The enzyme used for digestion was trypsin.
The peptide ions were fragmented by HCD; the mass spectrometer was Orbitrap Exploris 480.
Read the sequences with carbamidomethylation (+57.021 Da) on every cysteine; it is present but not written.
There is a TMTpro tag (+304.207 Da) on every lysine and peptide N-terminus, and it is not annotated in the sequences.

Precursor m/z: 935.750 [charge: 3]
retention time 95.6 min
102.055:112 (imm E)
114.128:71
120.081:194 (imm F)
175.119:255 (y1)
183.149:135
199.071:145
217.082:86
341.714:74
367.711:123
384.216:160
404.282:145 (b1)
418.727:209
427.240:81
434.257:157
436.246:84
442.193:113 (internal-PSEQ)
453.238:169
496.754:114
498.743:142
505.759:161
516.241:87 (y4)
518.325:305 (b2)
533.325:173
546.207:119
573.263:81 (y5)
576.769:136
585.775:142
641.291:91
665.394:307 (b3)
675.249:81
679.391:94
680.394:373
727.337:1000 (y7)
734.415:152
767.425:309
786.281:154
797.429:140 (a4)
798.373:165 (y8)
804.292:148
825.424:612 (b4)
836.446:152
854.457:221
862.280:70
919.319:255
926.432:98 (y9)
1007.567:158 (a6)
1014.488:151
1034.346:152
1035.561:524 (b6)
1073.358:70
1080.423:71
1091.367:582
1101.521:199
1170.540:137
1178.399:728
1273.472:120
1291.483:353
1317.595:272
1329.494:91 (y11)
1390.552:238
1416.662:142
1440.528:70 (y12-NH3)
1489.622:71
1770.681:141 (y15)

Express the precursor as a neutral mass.
From (m/z − 1.00728) × 3 we get 2804.228 Da.

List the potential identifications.
VNFCPLPSEQCY[Phospho]QAPGGPEDR - 0.99